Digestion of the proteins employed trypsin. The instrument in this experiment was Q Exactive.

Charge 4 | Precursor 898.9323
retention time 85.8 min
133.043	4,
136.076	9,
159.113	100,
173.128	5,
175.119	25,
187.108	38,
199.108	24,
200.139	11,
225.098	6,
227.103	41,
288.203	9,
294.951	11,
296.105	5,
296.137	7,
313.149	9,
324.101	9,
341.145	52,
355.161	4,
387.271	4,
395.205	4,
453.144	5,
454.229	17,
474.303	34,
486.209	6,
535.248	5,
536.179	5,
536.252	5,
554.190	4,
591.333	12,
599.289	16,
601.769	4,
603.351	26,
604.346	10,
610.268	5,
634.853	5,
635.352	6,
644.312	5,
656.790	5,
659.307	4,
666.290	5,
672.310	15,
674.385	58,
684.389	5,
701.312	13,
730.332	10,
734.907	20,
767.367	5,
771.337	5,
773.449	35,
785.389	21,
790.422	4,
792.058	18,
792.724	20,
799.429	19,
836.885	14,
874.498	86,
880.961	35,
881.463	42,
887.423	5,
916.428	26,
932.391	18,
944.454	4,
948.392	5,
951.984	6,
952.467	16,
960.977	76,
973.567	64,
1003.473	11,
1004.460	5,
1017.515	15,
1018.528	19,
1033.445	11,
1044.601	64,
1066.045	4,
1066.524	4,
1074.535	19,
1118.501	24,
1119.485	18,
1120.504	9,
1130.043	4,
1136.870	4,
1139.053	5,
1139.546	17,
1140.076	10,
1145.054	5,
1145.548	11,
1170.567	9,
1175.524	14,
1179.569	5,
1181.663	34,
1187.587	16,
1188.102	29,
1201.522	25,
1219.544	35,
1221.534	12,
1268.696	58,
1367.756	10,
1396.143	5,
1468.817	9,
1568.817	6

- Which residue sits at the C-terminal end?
  Residue: arginine (R).

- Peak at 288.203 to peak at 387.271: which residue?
  A gap of 99.068 fits valine (V), residue mass 99.068.

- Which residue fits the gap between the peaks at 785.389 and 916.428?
  The spacing comes out at 131.039. That corresponds to methionine (M), residue mass 131.040.

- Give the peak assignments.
  y1: 175.119
y2: 288.203
y3: 387.271
y4: 474.303
y5: 603.351
y6: 674.385
y7: 773.449
y8: 874.498
y9: 973.567
y10: 1044.601
y11: 1181.663
y11^2: 591.333
y12: 1268.696
y12^2: 634.853
y13: 1367.756
y13^2: 684.389
y14: 1468.817
y14^2: 734.907
y15^2: 799.429
y16^2: 880.961
y17^2: 960.977
y18^2: 1017.515
y19^2: 1074.535
y20^2: 1139.053
y21^2: 1187.587
y21^3: 792.058
b2: 187.108
b5: 535.248
b6: 672.310
b7: 785.389
b8: 916.428
b9: 1003.473
b10: 1118.501
b11: 1219.544
b11^2: 610.268
b15^2: 836.885
y15-18^2: 790.422
y17-18^2: 951.984
y17-17^2: 952.467
y19-17^2: 1066.045
y20-18^2: 1130.043
y25-17^2: 1396.143
b4-17: 355.161
b11-18: 1201.522
b11-17^2: 601.769
b14-18^2: 771.337
a2: 159.113
a6: 644.312
int TP: 199.108
int SH: 225.098
int PE: 227.103
int C[+57.0215]Y-28: 296.105
int SHA: 296.137
int C[+57.0215]Y: 324.101
int PEN: 341.145
int VSHA: 395.205
int C[+57.0215]YE: 453.144
int PENL: 454.229
int ANYH: 486.209
int C[+57.0215]YET: 554.190
Imm-C(cam): 133.043
Imm-Y: 136.076
y5 isotope: 604.346
y12^2 isotope: 635.352
y16^2 isotope: 881.463
b9 isotope: 1004.460
y21^2 isotope: 1188.102

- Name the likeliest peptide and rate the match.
  SVANYHLMSDTPENLC[+57.0215]YETVSHAVTVAESVIR [firm]

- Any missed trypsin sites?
  Count: 0.